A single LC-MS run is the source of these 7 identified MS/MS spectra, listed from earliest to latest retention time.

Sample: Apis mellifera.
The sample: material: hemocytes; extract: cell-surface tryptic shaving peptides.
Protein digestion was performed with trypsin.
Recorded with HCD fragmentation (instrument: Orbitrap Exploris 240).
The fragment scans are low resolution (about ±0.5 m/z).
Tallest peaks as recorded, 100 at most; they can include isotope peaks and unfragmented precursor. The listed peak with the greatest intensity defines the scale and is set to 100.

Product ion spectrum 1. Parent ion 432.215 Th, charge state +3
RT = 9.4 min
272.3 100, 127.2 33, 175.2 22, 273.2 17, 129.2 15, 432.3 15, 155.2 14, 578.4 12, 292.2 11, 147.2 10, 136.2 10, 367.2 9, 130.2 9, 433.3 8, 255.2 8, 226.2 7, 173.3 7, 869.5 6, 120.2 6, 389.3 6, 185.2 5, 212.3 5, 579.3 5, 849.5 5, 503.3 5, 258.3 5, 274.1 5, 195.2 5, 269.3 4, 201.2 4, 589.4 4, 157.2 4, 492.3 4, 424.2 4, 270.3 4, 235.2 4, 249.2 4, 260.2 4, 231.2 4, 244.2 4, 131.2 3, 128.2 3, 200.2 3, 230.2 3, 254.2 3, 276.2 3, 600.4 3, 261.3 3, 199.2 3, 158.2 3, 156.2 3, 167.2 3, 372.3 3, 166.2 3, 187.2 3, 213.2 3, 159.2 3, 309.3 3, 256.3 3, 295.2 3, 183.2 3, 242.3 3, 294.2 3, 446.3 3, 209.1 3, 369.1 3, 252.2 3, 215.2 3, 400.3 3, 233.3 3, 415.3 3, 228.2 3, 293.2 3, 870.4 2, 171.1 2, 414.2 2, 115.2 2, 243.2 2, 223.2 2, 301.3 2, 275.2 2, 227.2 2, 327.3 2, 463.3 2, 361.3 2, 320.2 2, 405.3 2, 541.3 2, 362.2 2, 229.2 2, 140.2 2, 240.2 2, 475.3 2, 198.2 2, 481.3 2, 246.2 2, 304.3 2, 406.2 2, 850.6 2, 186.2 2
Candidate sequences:
#1 GPPGHPGGPPGDPR - confident
Identified fragments: 127.2 a_2, 155.2 b_2, 175.2 y_1, 252.2 b_3, 272.3 y_2, 309.3 b_4, 446.3 b_5, 541.3 y_5, 600.4 b_7, 849.5 y_9, 850.6 y_9 isotope

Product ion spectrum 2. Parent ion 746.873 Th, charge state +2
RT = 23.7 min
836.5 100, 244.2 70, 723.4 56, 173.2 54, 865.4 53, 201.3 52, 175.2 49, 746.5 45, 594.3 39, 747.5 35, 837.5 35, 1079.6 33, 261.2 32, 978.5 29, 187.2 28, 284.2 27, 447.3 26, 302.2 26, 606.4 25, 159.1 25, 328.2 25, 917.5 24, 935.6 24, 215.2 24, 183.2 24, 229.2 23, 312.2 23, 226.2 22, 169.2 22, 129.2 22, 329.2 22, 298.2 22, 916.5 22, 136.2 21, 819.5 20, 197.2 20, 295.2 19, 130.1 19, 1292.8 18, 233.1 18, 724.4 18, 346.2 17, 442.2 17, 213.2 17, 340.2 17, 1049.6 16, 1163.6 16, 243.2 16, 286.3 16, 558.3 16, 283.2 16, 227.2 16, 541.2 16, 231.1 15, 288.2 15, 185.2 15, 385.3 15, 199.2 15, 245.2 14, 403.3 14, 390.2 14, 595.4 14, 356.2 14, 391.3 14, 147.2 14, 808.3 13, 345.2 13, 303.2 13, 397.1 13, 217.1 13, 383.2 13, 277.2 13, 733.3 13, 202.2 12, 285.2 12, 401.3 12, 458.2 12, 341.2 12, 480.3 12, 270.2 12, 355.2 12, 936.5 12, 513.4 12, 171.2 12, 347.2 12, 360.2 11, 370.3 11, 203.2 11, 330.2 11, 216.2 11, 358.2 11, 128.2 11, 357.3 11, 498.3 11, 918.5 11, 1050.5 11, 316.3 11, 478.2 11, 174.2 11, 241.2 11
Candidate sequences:
#1 VTENNVIEFTGNR - confident
Identified fragments: 173.2 a_2, 175.2 y_1, 183.2 b_2-18, 201.3 b_2, 302.2 a_3, 312.2 b_3-18, 328.2 y_3-18, 346.2 y_3, 447.3 y_4, 541.2 b_5-17, 558.3 b_5, 594.3 y_5, 595.4 y_5 isotope, 723.4 y_6, 724.4 y_6 isotope, 819.5 y_7-17, 836.5 y_7, 837.5 y_7 isotope, 917.5 y_8-18, 935.6 y_8, 936.5 y_8 isotope, 1049.6 y_9, 1050.5 y_9 isotope, 1163.6 y_10, 1292.8 y_11

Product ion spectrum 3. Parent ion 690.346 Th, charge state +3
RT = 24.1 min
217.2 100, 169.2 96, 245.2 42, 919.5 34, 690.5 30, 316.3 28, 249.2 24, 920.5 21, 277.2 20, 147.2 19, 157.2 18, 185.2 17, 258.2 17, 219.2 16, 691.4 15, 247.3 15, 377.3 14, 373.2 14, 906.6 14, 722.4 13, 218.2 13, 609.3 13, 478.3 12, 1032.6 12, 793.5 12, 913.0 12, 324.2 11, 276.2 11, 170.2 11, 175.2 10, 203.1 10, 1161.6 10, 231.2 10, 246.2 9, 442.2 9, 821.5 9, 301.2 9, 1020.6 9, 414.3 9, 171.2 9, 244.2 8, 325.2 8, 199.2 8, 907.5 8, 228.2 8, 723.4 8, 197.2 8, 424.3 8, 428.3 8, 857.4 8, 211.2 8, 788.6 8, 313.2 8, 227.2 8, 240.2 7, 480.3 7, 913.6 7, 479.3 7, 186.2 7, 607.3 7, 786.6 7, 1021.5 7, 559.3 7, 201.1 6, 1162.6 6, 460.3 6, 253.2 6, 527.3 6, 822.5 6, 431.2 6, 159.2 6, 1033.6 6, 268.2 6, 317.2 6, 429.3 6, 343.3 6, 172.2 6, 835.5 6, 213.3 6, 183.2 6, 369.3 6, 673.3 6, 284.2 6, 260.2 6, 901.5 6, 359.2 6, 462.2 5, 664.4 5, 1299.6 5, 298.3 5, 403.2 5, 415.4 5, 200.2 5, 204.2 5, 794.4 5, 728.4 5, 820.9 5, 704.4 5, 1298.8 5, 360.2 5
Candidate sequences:
#1 IMAISGPTHELPSQETTEK - confident
Identified fragments: 147.2 y_1, 217.2 a_2, 227.2 b_2-18, 245.2 b_2, 258.2 y_2-18, 276.2 y_2, 298.3 b_3-18, 316.3 b_3, 359.2 y_3-18, 377.3 y_3, 478.3 y_4, 607.3 y_5, 609.3 y_17^3, 820.9 y_15^2, 901.5 y_8-18, 913.0 y_17^2, 919.5 y_8, 920.5 y_8 isotope, 1032.6 y_9, 1033.6 y_9 isotope, 1161.6 y_10, 1162.6 y_10 isotope, 1298.8 y_11

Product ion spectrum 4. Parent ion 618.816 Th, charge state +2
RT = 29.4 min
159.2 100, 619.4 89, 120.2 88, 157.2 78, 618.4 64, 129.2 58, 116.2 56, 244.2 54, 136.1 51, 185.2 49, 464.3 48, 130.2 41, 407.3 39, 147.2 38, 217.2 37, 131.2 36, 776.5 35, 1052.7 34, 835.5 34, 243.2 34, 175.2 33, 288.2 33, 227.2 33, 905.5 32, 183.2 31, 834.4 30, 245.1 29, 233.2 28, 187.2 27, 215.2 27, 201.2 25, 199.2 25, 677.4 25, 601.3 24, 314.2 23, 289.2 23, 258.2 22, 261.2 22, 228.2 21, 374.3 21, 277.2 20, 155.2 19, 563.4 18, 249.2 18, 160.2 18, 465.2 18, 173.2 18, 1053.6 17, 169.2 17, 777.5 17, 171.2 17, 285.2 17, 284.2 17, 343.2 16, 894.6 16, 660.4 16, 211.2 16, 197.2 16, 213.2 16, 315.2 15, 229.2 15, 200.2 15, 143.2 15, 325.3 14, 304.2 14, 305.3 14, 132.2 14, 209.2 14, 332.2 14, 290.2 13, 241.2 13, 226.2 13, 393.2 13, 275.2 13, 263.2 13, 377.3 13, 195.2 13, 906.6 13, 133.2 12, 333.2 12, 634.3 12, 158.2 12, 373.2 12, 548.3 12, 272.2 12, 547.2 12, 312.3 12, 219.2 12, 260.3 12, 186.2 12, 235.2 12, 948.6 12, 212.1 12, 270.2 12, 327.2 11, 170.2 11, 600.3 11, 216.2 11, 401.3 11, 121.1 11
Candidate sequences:
#1 SPFEVNVGPYK - probable
Identified fragments: 120.2 imm F, 129.2 y_1-18, 136.1 imm Y, 147.2 y_1, 157.2 a_2, 185.2 b_2, 304.2 a_3, 314.2 b_3-18, 332.2 b_3, 407.3 y_3, 464.3 y_4, 465.2 y_4 isotope, 563.4 y_5, 660.4 y_6-17, 677.4 y_6, 776.5 y_7, 777.5 y_7 isotope, 905.5 y_8, 906.6 y_8 isotope, 1052.7 y_9, 1053.6 y_9 isotope

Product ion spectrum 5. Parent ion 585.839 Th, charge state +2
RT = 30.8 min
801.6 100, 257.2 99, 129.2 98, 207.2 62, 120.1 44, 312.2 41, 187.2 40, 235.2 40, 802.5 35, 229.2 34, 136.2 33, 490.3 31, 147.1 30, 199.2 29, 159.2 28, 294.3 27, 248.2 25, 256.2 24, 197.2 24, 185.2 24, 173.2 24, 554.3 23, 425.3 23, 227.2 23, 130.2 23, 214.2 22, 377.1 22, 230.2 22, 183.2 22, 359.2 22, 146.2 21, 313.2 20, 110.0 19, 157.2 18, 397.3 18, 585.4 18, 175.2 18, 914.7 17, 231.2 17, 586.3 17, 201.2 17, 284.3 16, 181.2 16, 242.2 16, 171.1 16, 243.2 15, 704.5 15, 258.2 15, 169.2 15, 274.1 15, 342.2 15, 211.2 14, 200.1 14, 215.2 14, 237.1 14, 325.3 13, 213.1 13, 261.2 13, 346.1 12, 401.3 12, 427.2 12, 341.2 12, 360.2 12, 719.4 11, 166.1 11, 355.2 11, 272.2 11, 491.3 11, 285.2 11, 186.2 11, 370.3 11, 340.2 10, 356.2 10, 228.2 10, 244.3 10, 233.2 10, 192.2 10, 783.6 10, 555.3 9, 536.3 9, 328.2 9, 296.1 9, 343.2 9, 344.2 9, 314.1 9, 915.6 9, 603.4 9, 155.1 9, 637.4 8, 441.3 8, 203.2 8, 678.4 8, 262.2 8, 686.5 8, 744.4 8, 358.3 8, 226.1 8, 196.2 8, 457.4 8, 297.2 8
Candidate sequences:
#1 GAQLPTILETK - confident
Identified fragments: 129.2 b_2 or y_1-18, 147.1 y_1, 229.2 a_3, 248.2 y_2, 257.2 b_3, 342.2 a_4, 359.2 y_3-18, 370.3 b_4, 490.3 y_4, 491.3 y_4 isotope, 603.4 y_5, 686.5 y_6-18, 704.5 y_6, 801.6 y_7, 802.5 y_7 isotope, 914.7 y_8, 915.6 y_8 isotope

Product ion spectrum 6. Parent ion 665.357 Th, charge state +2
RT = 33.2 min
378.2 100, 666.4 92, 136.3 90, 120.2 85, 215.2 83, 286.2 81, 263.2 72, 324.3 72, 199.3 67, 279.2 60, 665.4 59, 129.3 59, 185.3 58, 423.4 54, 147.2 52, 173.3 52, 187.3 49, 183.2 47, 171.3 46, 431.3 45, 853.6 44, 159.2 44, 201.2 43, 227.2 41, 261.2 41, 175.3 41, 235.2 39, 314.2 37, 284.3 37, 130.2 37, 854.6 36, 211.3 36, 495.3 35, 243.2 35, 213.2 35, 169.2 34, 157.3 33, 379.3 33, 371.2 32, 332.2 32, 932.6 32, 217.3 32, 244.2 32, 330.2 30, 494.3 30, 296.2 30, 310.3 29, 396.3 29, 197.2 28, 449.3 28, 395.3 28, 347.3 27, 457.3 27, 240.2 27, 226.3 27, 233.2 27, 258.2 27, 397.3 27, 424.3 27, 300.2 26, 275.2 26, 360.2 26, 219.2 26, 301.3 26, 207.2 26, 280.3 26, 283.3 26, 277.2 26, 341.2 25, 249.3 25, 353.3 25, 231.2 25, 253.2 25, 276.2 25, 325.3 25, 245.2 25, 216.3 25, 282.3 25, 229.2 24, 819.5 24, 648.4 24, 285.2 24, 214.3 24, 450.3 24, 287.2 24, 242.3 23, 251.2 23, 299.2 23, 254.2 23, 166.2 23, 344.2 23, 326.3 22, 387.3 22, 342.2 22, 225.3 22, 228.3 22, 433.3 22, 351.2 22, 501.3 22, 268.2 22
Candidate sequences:
#1 M(ox)DDVPILVVANK - probable
Identified fragments: 147.2 y_1, 235.2 a_2, 243.2 y_2-18, 261.2 y_2, 263.2 b_2, 314.2 y_3-18, 332.2 y_3, 360.2 b_3-18, 378.2 b_3, 379.3 b_3 isotope, 431.3 y_4, 449.3 a_4, 853.6 y_8

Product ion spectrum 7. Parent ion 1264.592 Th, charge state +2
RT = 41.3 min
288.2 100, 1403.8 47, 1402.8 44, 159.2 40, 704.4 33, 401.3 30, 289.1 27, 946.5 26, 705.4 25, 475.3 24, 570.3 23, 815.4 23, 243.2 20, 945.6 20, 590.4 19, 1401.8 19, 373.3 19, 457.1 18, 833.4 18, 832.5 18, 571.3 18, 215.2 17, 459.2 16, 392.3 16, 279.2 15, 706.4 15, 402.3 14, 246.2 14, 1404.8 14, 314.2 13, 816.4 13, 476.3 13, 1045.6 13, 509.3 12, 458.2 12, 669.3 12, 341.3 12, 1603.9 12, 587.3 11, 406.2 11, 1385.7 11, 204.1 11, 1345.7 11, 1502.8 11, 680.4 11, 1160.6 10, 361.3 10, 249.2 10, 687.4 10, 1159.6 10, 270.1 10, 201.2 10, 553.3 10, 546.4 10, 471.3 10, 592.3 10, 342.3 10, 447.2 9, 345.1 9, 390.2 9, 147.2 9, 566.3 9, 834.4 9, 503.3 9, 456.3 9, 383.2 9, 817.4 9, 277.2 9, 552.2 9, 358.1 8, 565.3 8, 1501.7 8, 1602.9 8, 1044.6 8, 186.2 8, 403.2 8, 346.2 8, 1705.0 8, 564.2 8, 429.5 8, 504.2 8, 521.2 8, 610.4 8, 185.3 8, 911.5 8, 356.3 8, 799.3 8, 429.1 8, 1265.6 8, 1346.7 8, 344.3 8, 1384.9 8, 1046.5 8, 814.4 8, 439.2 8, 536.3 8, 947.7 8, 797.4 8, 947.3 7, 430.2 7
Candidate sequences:
#1 SAEIYDFTTVGGQDVLQNDNDVK - confident
Identified fragments: 147.2 y_1, 159.2 b_2, 246.2 y_2, 288.2 b_3, 344.3 y_3-17, 361.3 y_3, 373.3 a_4, 383.2 b_4-18, 401.3 b_4, 475.3 y_4, 536.3 a_5, 546.4 b_5-18, 564.2 b_5, 590.4 y_5, 687.4 y_6-17, 704.4 y_6, 814.4 y_7-18, 815.4 y_7-17, 816.4 y_7-17 isotope, 832.5 y_7, 945.6 y_8, 1044.6 y_9, 1159.6 y_10, 1384.9 y_13-17, 1401.8 y_13